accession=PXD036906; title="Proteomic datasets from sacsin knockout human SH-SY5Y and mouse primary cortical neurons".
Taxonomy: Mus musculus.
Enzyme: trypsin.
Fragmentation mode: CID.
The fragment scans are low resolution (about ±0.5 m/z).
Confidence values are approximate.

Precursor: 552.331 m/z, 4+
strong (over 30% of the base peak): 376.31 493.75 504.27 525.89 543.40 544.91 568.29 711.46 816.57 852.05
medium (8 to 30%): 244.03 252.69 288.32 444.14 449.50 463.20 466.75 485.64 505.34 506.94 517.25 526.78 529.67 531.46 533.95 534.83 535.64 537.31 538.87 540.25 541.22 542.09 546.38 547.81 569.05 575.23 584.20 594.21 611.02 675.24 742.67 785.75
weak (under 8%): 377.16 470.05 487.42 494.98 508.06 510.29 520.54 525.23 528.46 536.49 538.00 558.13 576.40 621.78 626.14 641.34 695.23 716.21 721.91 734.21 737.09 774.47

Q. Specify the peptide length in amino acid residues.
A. Peptide length = 15 residues.

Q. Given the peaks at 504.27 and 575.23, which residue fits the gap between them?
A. The peaks are 70.96 apart, matching alanine (A) with residue mass 71.04.

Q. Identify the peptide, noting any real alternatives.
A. [+229.1629]-EYVLYLRPTGPLAQK[+229.1629]
How sure: 0.98

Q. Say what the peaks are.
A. 376.31 [y1+]; 504.27 [y2+]; 575.23 [y3+]; 288.32 [y3++]; 737.09 [y11++]; 734.21 [b4+]; 584.20 [b7++]; 711.46 [b10++]; 816.57 [b12++]; 852.05 [b13++]; 547.81 [prec-H2O++++]; 377.16 [y1+ M+1]; 505.34 [y2+ M+1]; 576.40 [y3+ M+1]

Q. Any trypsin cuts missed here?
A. Missed cleavages: none.

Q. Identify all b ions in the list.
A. b4, b7, b10, b12 and b13.